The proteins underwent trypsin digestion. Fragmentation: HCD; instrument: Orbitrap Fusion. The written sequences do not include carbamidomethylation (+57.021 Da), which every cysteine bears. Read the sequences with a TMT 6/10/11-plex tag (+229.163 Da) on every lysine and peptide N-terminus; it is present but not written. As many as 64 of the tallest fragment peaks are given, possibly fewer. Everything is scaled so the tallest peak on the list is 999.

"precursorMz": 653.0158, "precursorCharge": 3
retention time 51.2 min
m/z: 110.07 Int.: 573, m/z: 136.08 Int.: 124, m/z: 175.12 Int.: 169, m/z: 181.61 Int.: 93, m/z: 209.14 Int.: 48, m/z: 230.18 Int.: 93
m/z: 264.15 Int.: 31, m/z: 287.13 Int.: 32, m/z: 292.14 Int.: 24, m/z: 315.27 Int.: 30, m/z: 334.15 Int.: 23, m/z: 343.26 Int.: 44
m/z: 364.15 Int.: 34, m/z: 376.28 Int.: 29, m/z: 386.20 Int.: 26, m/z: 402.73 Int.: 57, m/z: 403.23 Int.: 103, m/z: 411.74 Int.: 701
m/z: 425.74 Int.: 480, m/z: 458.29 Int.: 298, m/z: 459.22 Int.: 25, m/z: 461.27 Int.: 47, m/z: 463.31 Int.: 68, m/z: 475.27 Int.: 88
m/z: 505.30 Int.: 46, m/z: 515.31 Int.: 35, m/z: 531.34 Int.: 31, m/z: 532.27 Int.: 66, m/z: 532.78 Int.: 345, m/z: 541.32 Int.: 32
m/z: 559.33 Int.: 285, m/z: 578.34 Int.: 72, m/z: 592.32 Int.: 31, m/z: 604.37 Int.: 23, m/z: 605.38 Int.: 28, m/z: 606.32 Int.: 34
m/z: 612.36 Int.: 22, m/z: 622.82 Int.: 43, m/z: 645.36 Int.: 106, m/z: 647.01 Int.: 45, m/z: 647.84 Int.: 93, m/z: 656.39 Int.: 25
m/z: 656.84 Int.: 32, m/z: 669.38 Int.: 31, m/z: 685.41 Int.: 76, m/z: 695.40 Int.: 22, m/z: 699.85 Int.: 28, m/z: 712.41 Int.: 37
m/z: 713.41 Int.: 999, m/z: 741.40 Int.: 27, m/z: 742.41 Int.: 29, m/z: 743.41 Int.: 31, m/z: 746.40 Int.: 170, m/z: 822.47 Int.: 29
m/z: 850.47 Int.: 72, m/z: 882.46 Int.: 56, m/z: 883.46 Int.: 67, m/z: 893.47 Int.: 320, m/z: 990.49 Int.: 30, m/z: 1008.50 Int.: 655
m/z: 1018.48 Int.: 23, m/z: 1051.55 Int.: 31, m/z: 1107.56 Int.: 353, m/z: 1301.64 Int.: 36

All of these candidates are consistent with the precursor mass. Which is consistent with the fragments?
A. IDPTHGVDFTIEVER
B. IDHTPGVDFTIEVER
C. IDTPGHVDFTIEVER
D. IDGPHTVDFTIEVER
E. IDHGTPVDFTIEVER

Select C (IDTPGHVDFTIEVER).

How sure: very high, 99%
Peaks accounted for: 175.12 = y1, 403.23 = y3, 532.27 = y4, 645.36 = y5, 746.40 = y6, 893.47 = y7, 1008.50 = y8, 1107.56 = y9, 622.82 = y10²⁺, 1301.64 = y11, 699.85 = y12²⁺, 343.26 = b1, 458.29 = b2, 559.33 = b3, 656.39 = b4, 713.41 = b5, 850.47 = b6, 425.74 = b6²⁺, 475.27 = b7²⁺, 532.78 = b8²⁺, 606.32 = b9²⁺, 656.84 = b10²⁺, 287.13 = y2-NH3, 386.20 = y3-NH3, 990.49 = y8-H2O, 541.32 = b3-H2O, 695.40 = b5-H2O, 647.84 = b10-H2O²⁺, 315.27 = a1, 531.34 = a3, 685.41 = a5, 822.47 = a6, 647.01 = p-H2O³⁺, 292.14 = PGH internal, 364.15 = DFT internal, 110.07 = imm(H)